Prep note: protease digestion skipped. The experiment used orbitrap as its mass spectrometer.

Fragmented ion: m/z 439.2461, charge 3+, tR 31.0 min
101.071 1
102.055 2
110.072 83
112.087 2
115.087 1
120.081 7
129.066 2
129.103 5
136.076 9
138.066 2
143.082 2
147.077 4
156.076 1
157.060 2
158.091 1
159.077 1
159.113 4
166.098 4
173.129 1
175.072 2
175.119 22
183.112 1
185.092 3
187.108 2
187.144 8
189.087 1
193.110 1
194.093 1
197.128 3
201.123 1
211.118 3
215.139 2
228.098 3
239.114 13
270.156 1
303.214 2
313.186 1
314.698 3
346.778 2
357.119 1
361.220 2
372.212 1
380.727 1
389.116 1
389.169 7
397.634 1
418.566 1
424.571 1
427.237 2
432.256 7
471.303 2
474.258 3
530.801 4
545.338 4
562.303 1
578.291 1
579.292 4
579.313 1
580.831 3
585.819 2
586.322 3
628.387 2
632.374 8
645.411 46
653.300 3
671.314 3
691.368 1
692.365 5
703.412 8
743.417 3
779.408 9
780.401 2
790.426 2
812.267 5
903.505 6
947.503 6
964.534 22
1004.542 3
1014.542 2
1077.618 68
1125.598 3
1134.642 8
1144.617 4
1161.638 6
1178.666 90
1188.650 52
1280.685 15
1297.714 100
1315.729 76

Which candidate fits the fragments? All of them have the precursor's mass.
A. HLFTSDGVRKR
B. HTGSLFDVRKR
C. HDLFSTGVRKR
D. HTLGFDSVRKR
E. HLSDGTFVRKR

D, peptide HTLGFDSVRKR. Ion types: b and y; matched: 3 for A, 5 for B, 3 for C, 9 for D and 4 for E.

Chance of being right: 0.99
Peak annotations: 110.07 (imm H), 112.09 (imm R-NH3), 120.08 (imm F), 158.09 (y1-NH3+), 159.11 (internal SV-CO), 175.12 (y1+), 187.11 (internal SV), 187.14 (internal TL-CO), 197.13 (internal TL-H2O), 211.12 (a2+), 215.14 (internal TL), 239.11 (b2+), 303.21 (y2+), 314.70 (y5-NH3++), 372.21 (y6-NH3++), 380.73 (y6++), 471.30 (internal SVRK), 474.26 (y8-NH3++), 530.80 (y9-NH3++), 562.30 (b10-H2O++), 580.83 (y10-H2O++), 628.39 (y5-NH3+), 645.41 (y5+), 653.30 (b6-H2O+), 671.31 (b6+), 743.42 (y6-NH3+), 947.50 (y8-NH3+), 964.53 (y8+), 1077.62 (y9+), 1161.64 (y10-NH3+), 1178.67 (y10+), 1315.73 (parent+)